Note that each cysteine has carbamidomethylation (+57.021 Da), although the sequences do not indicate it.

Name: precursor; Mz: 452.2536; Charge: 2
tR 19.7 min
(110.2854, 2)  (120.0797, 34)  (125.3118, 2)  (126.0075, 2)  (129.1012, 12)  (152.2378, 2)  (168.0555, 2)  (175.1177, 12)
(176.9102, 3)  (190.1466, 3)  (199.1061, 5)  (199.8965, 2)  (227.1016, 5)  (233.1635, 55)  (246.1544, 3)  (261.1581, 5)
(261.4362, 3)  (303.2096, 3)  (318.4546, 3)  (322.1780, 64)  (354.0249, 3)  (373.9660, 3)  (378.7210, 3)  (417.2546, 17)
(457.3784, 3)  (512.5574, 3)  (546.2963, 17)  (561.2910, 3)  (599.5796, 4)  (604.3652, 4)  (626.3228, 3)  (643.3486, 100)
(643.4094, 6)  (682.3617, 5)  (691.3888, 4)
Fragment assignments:
ion	m/z
y5	643.35
y5(2+)	322.18
a2	233.16
immonium F	120.08
y4	546.30
y3	417.25
y1	175.12
internal-PE-CO	199.11
internal-PE	227.10
b2	261.16
y5-NH3	626.32
y6(2+)	378.72
y2	303.21
Plausible peptides:
#1 FLPENKR, confident
Elemental formula: C41H66N12O11; Share of listed intensity explained: 81%; Bond coverage: 6 of 6; Organism: Flavobacterium johnsoniae; Precursor neutral mass: 902.493 Da; Cleavage: one end was not made by the enzyme; Order not fixed by the main ion series: none

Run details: Sample from Flavobacterium johnsoniae UW101. Sample details: strain: UW101; material: soluble fraction; extract: SDS-PAGE gel bands, trypsin digest. The protease here was trypsin. Run on Orbitrap Fusion Lumos.